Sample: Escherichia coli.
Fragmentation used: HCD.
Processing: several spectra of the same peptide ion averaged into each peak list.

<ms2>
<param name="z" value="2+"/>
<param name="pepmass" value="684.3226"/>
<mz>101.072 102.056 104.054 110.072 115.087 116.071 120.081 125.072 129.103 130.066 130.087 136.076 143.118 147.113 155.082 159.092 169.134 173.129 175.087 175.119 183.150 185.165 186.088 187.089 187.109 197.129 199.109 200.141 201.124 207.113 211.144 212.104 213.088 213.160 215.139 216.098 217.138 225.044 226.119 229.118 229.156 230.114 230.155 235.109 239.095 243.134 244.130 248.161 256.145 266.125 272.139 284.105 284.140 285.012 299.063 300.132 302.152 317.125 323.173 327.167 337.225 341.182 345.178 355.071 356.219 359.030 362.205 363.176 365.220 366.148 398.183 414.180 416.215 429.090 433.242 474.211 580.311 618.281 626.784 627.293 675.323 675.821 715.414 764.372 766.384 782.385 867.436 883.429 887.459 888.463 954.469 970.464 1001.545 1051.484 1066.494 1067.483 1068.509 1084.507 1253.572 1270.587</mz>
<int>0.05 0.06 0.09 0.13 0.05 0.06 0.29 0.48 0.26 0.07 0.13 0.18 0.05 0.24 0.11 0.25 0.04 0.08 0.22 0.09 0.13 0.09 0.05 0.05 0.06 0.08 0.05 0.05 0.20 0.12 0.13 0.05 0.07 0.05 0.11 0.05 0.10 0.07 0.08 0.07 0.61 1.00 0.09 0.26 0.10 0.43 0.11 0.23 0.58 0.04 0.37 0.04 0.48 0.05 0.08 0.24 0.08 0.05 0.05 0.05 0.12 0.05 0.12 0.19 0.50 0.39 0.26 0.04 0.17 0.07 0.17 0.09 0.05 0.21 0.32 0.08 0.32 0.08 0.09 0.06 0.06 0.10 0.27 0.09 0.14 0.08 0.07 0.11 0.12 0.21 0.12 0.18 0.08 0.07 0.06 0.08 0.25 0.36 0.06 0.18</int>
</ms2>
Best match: PWNST(ox)WFANTK, very high, 99%
PTMs: oxidation on T5; Theoretical neutral mass: 1366.6306 Da; Protein: Small ribosomal subunit protein uS3 (rpsC, P0A7V3); Protein's organism: Escherichia coli; Order not shown by the fragments: none
Fragment matches: 120.08 [imm. F]; 129.10 [y1-H2O]; 130.09 [y1-NH3]; 147.11 [y1]; 159.09 [imm. W]; 230.16 [y2-H2O]; 248.16 [y2]; 256.15 [a2]; 284.14 [b2]; 345.18 [y3-NH3]; 362.21 [y3]; 398.18 [b3]; 416.22 [y4-NH3]; 433.24 [y4]; 580.31 [y5]; 675.32 [precursor-H2O++]; 675.82 [precursor-H2O++ iso1]; 766.38 [y6]; 883.43 [y7]; 970.46 [y8]; 1066.49 [y9-H2O]; 1067.48 [y9-NH3]; 1084.51 [y9]; 1253.57 [y10-NH3]; 1270.59 [y10]